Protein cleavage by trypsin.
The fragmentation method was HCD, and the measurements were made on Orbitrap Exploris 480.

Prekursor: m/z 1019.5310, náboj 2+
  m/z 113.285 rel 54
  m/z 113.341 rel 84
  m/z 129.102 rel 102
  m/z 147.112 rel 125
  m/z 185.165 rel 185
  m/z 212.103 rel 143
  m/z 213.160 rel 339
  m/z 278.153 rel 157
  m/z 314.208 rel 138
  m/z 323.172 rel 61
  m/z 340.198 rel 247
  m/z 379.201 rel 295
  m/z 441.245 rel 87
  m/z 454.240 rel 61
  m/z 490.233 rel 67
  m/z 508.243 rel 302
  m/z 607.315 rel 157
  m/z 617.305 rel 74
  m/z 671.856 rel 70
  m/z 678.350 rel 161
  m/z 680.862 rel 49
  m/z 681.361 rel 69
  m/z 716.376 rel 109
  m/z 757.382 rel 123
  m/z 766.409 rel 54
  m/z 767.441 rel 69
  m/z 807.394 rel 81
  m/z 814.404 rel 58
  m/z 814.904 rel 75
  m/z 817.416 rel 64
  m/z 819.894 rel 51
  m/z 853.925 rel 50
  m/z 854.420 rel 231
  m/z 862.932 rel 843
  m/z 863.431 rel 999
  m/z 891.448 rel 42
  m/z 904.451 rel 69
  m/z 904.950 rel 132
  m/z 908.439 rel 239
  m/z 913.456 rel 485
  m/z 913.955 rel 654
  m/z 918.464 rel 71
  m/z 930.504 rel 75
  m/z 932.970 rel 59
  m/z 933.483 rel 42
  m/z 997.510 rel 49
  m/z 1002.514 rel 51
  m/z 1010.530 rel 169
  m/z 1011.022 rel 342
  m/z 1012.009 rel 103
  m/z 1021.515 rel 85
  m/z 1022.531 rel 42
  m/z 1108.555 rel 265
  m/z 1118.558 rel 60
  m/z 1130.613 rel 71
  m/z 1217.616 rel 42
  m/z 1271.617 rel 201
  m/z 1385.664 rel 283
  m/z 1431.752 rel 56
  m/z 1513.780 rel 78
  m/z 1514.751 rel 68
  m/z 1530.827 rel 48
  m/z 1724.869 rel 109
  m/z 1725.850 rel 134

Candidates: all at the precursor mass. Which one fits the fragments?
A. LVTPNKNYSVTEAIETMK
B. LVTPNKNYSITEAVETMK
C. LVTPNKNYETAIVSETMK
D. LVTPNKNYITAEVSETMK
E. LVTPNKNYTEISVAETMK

Choice B (LVTPNKNYSITEAVETMK). Matched ions (b and y): 19 for A, 26 for B, 18 for C, 18 for D and 20 for E.

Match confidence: 0.99
Peak labels:
- y15²⁺+i, 863.431
- y15²⁺, 862.932
- y16²⁺+i, 913.955
- y16²⁺, 913.456
- p-NH3²⁺, 1011.022
- b2, 213.160
- y4, 508.243
- y3, 379.201
- y12, 1385.664
- y10, 1108.555
- internal-PNK, 340.198
- y8, 908.439
- y15-NH3²⁺, 854.420
- y11, 1271.617
- a2, 185.165
- p-H2O²⁺, 1010.530
- y6, 678.350
- y2, 278.153
- y5, 607.315
- internal-PN, 212.103
- b3, 314.208
- y16-NH3²⁺, 904.950
- y1, 147.112
- y13²⁺, 757.382
- b13²⁺, 716.376
- y15, 1724.869
- y1-H2O, 129.102
- internal-TPNK, 441.245
- y9, 1021.515
- y7, 807.394
- b8, 930.504
- y14²⁺+i, 814.904
- internal-PNKNY, 617.305
- b10, 1130.613
- b12-H2O²⁺, 671.856
- b12²⁺+i, 681.361
- y16-H2O²⁺, 904.451
- b7, 767.441
- y4-H2O, 490.233
- internal-PNKN, 454.240
- y14²⁺, 814.404
- b13, 1431.752
- y15-H2O²⁺, 853.925
- b12²⁺, 680.862
- b14, 1530.827